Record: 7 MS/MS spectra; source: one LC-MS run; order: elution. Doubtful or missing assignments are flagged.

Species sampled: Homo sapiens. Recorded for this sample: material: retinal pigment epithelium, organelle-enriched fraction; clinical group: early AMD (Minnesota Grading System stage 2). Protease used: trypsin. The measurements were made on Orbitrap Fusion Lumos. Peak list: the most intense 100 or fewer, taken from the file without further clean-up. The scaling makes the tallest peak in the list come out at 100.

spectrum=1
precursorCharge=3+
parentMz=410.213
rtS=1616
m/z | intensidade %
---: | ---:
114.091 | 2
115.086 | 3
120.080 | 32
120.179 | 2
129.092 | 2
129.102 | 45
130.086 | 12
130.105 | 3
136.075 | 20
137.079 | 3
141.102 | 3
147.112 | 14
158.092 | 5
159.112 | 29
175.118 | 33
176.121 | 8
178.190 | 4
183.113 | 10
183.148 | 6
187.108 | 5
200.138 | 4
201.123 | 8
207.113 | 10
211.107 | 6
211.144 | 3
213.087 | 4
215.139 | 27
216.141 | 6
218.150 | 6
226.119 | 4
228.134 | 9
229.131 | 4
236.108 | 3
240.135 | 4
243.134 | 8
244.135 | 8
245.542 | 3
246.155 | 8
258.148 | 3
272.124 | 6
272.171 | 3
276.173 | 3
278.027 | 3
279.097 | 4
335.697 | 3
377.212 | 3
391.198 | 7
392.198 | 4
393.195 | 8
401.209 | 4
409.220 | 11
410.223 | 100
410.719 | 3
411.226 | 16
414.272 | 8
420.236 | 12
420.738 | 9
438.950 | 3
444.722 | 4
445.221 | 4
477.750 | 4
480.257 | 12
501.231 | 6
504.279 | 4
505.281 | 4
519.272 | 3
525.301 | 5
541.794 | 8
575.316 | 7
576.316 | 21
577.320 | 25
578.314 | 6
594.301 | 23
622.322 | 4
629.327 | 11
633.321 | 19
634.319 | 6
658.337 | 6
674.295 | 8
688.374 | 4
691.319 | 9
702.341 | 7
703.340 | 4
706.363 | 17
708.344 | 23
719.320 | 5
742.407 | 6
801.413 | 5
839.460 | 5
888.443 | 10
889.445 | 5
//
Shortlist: unidentified

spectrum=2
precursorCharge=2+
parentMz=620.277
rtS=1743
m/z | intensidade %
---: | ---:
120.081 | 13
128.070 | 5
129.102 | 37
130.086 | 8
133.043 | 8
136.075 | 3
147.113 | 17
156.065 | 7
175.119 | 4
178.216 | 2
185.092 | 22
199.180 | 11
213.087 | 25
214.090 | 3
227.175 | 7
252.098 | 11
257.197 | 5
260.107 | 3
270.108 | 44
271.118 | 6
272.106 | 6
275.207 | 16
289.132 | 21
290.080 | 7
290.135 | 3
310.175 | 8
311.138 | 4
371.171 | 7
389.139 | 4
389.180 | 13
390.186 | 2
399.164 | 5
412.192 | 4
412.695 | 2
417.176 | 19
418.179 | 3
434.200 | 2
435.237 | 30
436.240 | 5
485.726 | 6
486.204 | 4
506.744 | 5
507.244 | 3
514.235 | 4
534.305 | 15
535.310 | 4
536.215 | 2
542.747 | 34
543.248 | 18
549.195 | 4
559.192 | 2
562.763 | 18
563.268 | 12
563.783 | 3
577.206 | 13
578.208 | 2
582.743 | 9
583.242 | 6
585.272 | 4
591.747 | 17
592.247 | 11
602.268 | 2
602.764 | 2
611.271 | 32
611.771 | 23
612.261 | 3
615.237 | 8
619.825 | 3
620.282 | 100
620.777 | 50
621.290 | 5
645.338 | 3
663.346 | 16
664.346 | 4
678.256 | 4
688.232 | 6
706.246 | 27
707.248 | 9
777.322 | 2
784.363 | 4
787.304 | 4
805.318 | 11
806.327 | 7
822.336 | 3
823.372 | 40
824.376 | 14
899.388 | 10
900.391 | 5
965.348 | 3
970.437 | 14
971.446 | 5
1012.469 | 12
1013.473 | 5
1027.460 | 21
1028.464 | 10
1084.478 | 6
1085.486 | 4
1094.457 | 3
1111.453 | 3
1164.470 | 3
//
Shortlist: no peptide assigned

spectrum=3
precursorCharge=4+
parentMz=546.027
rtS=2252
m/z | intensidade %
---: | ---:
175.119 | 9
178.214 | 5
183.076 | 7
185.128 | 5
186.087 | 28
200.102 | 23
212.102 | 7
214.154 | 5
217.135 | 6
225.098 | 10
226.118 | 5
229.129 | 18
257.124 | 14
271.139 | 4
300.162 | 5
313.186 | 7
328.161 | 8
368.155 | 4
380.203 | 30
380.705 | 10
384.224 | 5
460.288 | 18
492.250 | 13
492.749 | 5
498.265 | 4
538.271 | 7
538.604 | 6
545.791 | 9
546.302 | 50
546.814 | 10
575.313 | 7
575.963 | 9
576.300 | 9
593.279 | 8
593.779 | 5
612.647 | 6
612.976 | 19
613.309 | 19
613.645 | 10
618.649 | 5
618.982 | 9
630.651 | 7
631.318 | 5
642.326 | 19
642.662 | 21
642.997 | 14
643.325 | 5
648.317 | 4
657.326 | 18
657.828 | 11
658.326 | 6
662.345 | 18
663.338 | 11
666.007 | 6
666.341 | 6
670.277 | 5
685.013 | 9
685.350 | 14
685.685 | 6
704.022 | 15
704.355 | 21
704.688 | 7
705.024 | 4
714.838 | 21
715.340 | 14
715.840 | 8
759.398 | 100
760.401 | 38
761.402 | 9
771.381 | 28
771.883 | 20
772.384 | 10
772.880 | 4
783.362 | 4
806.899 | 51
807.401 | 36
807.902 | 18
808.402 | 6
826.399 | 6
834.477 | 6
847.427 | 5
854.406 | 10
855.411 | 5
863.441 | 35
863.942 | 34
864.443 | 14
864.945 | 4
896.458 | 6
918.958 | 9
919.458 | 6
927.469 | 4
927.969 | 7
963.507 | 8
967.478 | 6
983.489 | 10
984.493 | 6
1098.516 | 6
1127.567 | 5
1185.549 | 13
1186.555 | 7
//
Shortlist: none found

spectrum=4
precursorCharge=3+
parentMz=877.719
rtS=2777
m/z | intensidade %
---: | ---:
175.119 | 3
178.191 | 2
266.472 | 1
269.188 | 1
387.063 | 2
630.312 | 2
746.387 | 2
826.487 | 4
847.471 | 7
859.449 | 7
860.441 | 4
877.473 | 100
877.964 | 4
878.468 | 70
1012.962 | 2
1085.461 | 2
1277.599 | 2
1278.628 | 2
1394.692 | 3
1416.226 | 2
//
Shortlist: no peptide assigned

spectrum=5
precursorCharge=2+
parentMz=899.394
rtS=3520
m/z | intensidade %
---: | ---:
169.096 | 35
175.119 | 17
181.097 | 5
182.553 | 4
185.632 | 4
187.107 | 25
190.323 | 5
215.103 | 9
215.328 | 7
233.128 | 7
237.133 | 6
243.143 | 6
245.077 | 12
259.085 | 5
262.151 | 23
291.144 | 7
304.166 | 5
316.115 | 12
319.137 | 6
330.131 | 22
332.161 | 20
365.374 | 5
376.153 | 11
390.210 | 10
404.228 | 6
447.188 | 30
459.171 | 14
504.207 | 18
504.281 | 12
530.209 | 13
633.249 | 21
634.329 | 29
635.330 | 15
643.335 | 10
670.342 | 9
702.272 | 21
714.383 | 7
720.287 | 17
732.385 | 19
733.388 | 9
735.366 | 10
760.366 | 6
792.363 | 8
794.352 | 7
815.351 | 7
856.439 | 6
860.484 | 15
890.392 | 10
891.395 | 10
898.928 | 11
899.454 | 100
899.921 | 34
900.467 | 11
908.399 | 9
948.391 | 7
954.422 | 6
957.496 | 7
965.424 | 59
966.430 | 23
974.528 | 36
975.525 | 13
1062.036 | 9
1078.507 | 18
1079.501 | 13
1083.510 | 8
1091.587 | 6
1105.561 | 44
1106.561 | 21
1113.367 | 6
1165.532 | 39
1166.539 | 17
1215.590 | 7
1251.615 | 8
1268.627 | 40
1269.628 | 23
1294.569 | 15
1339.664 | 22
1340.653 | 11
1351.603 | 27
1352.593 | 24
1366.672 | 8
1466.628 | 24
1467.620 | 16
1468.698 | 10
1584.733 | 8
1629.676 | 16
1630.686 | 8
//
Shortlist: no peptide assigned
Part of the spectrum fits: DVDEAYMNKVELESR, 2+, precursor 899.42. Ions: y1 175.12, b2 215.10, y2 262.15, b3 330.13, b4 459.17, y4 504.28, b5 530.21, y6 732.39, y7 860.48, y8 974.53, y9 1105.56, y10 1268.63, b11 1294.57, y11 1339.66

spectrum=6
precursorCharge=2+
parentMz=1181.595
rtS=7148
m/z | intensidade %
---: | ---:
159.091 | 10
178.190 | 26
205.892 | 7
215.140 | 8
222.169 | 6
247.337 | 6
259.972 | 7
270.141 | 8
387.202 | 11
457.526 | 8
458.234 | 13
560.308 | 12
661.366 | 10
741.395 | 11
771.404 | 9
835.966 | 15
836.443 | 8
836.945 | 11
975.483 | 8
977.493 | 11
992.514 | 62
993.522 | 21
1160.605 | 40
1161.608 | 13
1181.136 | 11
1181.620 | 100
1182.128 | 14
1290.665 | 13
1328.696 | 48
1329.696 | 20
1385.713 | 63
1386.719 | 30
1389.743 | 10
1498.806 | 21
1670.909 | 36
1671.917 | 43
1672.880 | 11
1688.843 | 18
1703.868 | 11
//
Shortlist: none found

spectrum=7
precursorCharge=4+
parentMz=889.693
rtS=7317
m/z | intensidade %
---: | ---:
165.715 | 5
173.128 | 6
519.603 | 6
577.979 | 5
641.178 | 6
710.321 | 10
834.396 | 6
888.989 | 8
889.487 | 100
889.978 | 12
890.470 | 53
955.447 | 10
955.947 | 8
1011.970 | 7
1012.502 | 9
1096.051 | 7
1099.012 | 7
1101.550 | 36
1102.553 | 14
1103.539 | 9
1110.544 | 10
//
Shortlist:
  FSDHLC(cam)NIALQESHSAVLPVHVPWGLC(cam)ELAR (prob. 60%)
  something unlisted (prob. 40%)
Assigned peaks:
ion	m/z
y9	1101.55
b17^2	955.45
b18^2	1011.97
b17^2 iso1	955.95
y9 iso1	1102.55